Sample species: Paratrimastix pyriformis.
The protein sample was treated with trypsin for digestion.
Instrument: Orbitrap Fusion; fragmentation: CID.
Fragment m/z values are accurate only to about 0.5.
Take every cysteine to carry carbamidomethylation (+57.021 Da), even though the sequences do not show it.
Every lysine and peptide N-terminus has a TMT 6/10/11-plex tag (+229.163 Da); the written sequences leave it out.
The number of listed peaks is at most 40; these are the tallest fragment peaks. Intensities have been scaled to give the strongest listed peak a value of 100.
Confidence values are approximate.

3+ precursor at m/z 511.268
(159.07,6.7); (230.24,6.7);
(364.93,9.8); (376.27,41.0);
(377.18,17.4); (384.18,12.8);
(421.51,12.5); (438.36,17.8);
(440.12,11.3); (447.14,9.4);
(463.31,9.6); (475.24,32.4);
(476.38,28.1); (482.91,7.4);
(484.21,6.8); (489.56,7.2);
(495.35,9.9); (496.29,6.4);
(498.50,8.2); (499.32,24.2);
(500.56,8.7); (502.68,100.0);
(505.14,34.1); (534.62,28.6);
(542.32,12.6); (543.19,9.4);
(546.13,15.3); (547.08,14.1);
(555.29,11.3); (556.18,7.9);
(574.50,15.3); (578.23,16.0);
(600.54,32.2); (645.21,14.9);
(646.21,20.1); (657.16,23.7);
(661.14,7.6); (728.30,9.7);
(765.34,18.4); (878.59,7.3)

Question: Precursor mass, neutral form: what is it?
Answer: First m/z − 1.00728, then × 3: 1530.782 Da.

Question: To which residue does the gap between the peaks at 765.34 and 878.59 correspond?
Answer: Peak-to-peak difference 113.25; matches leucine or isoleucine (L/I), residue mass 113.08.

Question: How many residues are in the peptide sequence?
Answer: It contains 11 residues.

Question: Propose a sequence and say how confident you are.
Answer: FCLDLVDHGAR
Confidence in the match: 0.99

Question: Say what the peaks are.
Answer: 384.18 is y_7++, 440.12 is y_4, 498.50 is y_9++, 505.14 is prec-H2O+++, 555.29 is y_5, 578.23 is y_10++, 765.34 is b_4, 878.59 is b_5